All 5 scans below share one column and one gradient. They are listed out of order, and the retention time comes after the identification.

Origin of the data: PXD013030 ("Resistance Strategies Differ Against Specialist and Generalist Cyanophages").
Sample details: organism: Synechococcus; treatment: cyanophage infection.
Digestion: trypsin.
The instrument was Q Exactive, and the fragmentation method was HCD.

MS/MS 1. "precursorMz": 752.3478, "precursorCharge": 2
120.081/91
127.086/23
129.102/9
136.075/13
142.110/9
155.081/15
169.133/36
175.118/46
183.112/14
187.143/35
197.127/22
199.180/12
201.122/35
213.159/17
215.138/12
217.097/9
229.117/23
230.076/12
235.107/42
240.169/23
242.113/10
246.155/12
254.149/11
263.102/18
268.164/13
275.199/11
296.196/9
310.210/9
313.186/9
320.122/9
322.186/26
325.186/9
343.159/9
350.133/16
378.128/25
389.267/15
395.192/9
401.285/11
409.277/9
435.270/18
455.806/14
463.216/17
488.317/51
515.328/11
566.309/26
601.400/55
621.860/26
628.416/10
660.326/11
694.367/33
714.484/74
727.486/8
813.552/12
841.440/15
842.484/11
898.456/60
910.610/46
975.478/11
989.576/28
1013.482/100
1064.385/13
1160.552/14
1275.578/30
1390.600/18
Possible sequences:
#1 LDN(deam)FDGFQMLFR: 98%
Fragment assignments: 175.118 = y1, 322.186 = y2, 435.270 = y3, 566.309 = y4, 694.367 = y5, 841.440 = y6, 898.456 = y7, 1013.482 = y8, 1160.552 = y9, 1275.578 = y10, 1390.600 = y11, 229.117 = b2, 201.122 = a2, 320.122 = internal-FDG, 378.128 = internal-DN(deam)F, 120.081 = Imm-F
tR = 229.5 min

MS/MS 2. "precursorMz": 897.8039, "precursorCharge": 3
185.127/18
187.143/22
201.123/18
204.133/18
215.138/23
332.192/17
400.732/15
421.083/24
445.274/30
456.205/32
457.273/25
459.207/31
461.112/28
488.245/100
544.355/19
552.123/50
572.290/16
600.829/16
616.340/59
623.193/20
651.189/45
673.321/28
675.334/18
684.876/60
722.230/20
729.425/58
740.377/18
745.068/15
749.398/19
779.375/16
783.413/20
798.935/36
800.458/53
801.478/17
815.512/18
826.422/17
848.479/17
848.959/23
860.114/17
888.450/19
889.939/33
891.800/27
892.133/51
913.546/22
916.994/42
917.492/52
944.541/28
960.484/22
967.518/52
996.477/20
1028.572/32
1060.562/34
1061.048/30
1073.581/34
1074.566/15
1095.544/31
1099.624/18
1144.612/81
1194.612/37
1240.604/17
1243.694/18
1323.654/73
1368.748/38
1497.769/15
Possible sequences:
#1 ITEDLWTHVVEPATADLALKPSRE: 99%
Fragment assignments: 488.245 = y4, 616.340 = y5, 729.425 = y6, 800.458 = y7, 400.732 = y7++, 913.546 = y8, 457.273 = y8++, 1028.572 = y9, 600.829 = y11++, 1368.748 = y13, 684.876 = y13++, 749.398 = y14++, 798.935 = y15++, 916.994 = y17++, 967.518 = y18++, 1060.562 = y19++, 783.413 = y21+++, 826.422 = y22+++, 860.114 = y23+++, 215.138 = b2, 459.207 = b4, 572.290 = b5, 996.477 = b8, 1095.544 = b9, 1194.612 = b10, 1323.654 = b11, 889.939 = b16++, 187.143 = a2, 891.800 = prec-H2O+++, 892.133 = prec-NH3+++, 185.127 = internal-LA, 456.205 = internal-PATAD, 917.492 = y17++ M+1
tR = 199.1 min

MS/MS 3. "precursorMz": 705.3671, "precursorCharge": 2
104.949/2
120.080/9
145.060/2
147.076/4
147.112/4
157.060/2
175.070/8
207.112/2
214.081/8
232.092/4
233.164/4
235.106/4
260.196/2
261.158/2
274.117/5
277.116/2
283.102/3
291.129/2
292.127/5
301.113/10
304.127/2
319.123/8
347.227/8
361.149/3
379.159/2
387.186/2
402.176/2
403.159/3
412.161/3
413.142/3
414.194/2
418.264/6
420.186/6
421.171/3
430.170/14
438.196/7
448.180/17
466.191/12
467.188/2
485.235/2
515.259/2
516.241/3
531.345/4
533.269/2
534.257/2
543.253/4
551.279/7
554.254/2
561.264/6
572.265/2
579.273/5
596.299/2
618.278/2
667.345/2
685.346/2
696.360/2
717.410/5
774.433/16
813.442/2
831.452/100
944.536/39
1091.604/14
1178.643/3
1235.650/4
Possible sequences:
#1 SSGSFIGGGELASLK: 99%
Fragment assignments: 147.112 = y1, 260.196 = y2, 347.227 = y3, 418.264 = y4, 531.345 = y5, 717.410 = y7, 774.433 = y8, 831.452 = y9, 944.536 = y10, 1091.604 = y11, 1178.643 = y12, 1235.650 = y13, 175.070 = b2, 232.092 = b3, 319.123 = b4, 466.191 = b5, 579.273 = b6, 813.442 = y9-H2O, 157.060 = b2-H2O, 214.081 = b3-H2O, 301.113 = b4-H2O, 448.180 = b5-H2O, 561.264 = b6-H2O, 147.076 = a2, 291.129 = a4, 438.196 = a5, 551.279 = a6, 696.360 = prec-H2O++, 145.060 = internal-SG, 207.112 = internal-SF-CO, 233.164 = internal-FI-CO, 235.106 = internal-SF, 261.158 = internal-FI, 274.117 = internal-GSF-H2O, 292.127 = internal-GSF, 379.159 = internal-SGSF, 120.080 = Imm-F
tR = 162.8 min

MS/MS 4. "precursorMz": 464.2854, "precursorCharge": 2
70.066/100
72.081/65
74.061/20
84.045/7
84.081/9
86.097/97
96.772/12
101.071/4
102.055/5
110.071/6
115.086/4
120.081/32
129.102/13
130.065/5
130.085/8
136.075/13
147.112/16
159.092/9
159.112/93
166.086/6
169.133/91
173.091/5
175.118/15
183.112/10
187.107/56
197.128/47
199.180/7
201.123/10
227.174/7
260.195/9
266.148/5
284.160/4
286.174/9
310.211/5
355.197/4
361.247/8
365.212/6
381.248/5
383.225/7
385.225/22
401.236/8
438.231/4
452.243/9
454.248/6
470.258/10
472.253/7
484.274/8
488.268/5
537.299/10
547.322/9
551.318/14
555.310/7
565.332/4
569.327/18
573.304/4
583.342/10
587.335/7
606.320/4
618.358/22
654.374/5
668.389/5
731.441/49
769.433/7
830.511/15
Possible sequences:
#1 PVIAWTLK: 99%
Fragment assignments: 147.112 = y1, 260.195 = y2, 361.247 = y3, 547.322 = y4, 618.358 = y5, 731.441 = y6, 830.511 = y7, 197.128 = b2, 310.211 = b3, 381.248 = b4, 129.102 = y1-H2O, 130.085 = y1-NH3, 169.133 = a2, 472.253 = internal-IAWT, 70.066 = Imm-P, 72.081 = Imm-V, 74.061 = Imm-T, 84.081 = Imm-K-NH3, 86.097 = Imm-L/I, 159.092 = Imm-W
tR = 165.6 min

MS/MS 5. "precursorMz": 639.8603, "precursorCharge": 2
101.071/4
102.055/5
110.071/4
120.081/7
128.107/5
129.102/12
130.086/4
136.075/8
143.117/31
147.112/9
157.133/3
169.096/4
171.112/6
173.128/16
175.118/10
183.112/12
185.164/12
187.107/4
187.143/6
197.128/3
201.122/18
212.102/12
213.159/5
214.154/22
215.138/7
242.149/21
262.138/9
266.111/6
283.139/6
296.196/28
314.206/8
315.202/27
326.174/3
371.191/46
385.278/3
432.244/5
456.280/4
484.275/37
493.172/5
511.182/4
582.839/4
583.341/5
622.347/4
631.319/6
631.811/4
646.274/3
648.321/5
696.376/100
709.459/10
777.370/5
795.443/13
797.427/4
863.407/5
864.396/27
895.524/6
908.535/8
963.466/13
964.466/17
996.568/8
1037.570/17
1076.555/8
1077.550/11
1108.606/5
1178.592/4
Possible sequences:
#1 (cam)-LAELVPAGGAPAR: 90%
Fragment assignments: 175.118 = y1, 696.376 = y8, 795.443 = y9, 908.535 = y10, 1037.570 = y11, 1108.606 = y12, 171.112 = b1, 242.149 = b2, 371.191 = b3, 484.275 = b4, 583.341 = b5, 143.117 = a1, 214.154 = a2, 456.280 = a4, 169.096 = internal-PA, 185.164 = internal-LV-CO, 197.128 = internal-VP, 213.159 = internal-LV, 283.139 = internal-PAGG, 102.055 = Imm-E
tR = 117.9 min